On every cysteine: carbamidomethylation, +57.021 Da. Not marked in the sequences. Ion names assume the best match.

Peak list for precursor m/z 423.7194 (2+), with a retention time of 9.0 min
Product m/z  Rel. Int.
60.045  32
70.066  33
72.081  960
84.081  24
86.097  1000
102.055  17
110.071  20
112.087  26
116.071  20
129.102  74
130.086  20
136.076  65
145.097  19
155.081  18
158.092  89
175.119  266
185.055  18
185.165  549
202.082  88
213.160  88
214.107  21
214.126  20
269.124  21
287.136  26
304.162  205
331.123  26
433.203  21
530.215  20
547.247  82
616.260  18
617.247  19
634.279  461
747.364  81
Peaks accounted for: Imm-S 60.05 | Imm-V 72.08 | Imm-L/I 86.10 | Imm-E 102.06 | Imm-R-NH3 112.09 | y1-NH3 158.09 | y1 175.12 | a2 185.17 | internal-SN 202.08 | b2 213.16 | y2-NH3 287.14 | y2 304.16 | internal-SNE 331.12 | y3 433.20 | y4-NH3 530.22 | y4 547.25 | y5-NH3 617.25 | y5 634.28 | y6 747.36
Candidate sequences:
1. VLSNEER [0.99]
Formula: C34H59N11O14; Precursor error: -0.1 ppm; Matched intensity: 91%; Bonds covered: 6 of 6; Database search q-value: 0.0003; Neutral mass: 845.424 Da; Order not shown by the fragments: none

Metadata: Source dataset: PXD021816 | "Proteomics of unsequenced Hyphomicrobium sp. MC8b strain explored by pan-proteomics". Material from Hyphomicrobium sp. MC8b was analysed. The sample: strain: MC8b; material: cells; medium: mineral minimal medium; time: exponential phase; genome: PRJEB40967. The digest was prepared with trypsin. MS used: Q Exactive HF.